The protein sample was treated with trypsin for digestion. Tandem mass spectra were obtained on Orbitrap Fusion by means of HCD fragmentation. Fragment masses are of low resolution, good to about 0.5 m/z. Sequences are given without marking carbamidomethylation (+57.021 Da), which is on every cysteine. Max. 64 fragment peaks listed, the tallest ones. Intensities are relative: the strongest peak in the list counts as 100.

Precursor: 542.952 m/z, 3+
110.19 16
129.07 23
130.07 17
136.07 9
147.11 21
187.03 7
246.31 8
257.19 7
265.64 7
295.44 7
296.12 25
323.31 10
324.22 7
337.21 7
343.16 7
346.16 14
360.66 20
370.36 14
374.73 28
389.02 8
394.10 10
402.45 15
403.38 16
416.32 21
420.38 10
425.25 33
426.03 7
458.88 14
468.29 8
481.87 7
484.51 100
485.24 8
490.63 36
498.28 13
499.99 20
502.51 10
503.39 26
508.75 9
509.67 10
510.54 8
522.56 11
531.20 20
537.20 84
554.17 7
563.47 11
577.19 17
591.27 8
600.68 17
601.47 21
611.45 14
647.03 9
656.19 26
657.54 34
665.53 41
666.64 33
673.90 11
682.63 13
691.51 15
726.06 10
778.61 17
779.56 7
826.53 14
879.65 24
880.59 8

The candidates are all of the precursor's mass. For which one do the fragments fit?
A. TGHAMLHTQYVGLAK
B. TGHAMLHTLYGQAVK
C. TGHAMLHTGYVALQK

Option: B; peptide: TGHAMLHTLYGQAVK.

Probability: 99%
Matched peaks: {"537.20": "precursor-H2O+++", "665.53": "y6", "490.63": "y13+++", "657.54": "y12-H2O++", "425.25": "b8++", "374.73": "b7++", "656.19": "b12++", "879.65": "y8", "147.11": "y1", "416.32": "b8-H2O++", "778.61": "y7", "110.19": "imm(H)", "691.51": "b13++", "611.45": "b6", "498.28": "b5", "682.63": "b13-H2O++", "563.47": "b10++", "502.51": "y5", "647.03": "b12-H2O++", "136.07": "imm(Y)", "880.59": "y8 isotope", "246.31": "y2", "779.56": "y7 isotope", "481.87": "b9++"}